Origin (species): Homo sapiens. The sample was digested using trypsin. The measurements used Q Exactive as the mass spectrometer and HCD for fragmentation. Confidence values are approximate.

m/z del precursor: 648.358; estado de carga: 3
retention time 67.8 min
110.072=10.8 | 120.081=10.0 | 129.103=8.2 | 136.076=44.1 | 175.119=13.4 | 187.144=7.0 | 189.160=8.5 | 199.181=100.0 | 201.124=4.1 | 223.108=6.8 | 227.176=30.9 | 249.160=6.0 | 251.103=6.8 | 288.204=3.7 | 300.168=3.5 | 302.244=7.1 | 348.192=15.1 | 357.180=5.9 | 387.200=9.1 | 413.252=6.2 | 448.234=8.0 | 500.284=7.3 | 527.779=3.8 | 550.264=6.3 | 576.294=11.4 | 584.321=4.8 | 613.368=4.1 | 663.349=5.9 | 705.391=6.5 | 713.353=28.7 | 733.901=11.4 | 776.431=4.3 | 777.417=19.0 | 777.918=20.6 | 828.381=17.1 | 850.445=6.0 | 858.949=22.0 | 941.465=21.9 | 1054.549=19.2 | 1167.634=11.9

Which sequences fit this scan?
LIYSGK[+114.0429]LLLDHQC[+57.0215]LR (0.99)

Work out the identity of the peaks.
199.181 (a2+), 136.076 (imm Y), 227.176 (b2+), 713.353 (y5+), 858.949 (y13++), 941.465 (y7+), 777.918 (y12++ 13C), 1054.549 (y8+), 777.417 (y12++), 828.381 (y6+), 175.119 (y1+), 1167.634 (y9+), 733.901 (y11++), 576.294 (y4+), 110.072 (imm H), 387.200 (int SGK[+114.0429]), 448.234 (y3+), 500.284 (int SGK[+114.0429]L), 223.108 (int YS-CO), 251.103 (int YS), 705.391 (y10++), 550.264 (int YSGK[+114.0429]), 413.252 (int GK[+114.0429]L), 357.180 (y5++), 584.321 (y9++), 776.431 (b6+), 527.779 (y8++), 288.204 (y2+), 300.168 (int GK[+114.0429])